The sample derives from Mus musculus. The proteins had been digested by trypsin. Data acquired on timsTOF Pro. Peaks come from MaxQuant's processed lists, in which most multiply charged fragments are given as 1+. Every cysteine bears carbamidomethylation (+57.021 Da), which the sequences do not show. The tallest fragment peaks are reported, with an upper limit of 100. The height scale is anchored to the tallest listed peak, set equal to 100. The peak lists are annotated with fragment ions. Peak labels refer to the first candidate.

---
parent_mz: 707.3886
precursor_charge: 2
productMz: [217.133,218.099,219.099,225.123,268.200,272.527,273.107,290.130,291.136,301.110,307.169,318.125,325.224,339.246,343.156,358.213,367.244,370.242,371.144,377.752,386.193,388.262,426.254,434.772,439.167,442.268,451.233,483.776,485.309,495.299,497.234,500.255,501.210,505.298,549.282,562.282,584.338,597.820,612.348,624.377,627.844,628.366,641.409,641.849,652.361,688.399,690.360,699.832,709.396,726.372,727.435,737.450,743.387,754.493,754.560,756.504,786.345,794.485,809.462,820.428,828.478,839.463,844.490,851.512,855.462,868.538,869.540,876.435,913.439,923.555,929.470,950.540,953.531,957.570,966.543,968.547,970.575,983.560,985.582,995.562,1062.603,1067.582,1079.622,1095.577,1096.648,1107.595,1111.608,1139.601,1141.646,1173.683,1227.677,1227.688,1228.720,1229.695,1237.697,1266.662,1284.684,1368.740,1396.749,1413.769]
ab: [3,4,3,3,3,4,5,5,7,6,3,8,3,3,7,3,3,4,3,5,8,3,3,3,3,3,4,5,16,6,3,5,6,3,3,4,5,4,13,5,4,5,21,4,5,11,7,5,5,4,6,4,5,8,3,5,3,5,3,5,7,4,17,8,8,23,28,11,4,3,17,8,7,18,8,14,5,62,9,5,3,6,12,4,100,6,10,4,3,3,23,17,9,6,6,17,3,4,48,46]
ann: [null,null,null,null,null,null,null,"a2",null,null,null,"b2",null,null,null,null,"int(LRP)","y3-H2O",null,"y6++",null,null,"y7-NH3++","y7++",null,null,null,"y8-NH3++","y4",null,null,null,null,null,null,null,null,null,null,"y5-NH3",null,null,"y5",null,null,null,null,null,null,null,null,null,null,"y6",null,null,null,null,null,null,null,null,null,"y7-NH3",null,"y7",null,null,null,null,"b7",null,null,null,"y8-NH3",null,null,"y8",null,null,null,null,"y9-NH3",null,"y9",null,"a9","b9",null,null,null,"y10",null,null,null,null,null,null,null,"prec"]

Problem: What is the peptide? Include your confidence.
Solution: WMLDNLRPIQK (very high)